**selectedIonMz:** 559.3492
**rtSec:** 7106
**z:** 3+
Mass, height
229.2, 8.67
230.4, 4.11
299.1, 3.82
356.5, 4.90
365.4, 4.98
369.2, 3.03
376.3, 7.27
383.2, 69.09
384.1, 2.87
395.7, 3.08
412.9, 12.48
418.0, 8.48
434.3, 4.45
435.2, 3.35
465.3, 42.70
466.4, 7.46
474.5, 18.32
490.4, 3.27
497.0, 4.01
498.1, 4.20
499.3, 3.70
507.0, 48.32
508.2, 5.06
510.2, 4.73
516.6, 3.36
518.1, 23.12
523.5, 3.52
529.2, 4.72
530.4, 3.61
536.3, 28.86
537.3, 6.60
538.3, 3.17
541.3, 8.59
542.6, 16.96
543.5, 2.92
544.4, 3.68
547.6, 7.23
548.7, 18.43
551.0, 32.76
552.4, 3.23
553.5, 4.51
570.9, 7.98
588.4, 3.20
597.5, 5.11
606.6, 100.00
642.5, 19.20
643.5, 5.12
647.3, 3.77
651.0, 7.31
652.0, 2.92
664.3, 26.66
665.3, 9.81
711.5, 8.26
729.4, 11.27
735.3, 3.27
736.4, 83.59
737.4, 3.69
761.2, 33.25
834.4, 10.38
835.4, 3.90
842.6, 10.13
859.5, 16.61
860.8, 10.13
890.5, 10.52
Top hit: (tmt)-SVLISLK(ac)QAPLVH (0.99)
Elemental formula: C75[13C]4H135N18[15N]O20
Mass error: +1.3 ppm
Share of listed intensity explained: 60%
Bonds covered: 8 of 12
Protein: Clathrin light chain A (CLTA, P09496)
Location: 236-248
Organism: Homo sapiens
Order not fixed by the main ion series: S1-L3, P10-V12
Interpreted peaks: 383.2 [y10³⁺], 412.9 [b6-H2O²⁺], 418.0 [y7²⁺], 465.3 [y4], 466.4 [y4 13C], 474.5 [y8²⁺], 507.0 [b7²⁺], 518.1 [y9²⁺], 536.3 [y5], 537.3 [y5 13C], 570.9 [b8²⁺], 606.6 [b9²⁺], 642.5 [b4], 643.5 [b4 13C], 664.3 [y6], 665.3 [y6 13C], 711.5 [b11²⁺ or b5-H2O], 729.4 [b5], 761.2 [b12²⁺], 834.4 [y7], 835.4 [y7 13C], 842.6 [b6]

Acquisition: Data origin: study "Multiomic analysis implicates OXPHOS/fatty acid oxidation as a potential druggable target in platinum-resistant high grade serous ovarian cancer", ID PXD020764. Sampled organism(s): Homo sapiens. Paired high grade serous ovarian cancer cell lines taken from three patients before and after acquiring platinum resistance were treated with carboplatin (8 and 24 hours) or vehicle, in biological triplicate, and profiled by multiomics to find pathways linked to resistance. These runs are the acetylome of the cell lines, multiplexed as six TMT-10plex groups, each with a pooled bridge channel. Sample conditions: material: cells; health: high grade serous ovarian cancer; extract: acetyl-lysine peptide enrichment (acetylome); multiplexed conditions: cell line pairs (platinum-sensitive and resistant), carboplatin 8 h, 24 h or vehicle, plus bridge channel. The proteins had been digested by trypsin. The instrument in this experiment was Orbitrap Fusion; ions were fragmented by CID. Low-resolution MS/MS; allow 0.5 m/z on fragment masses.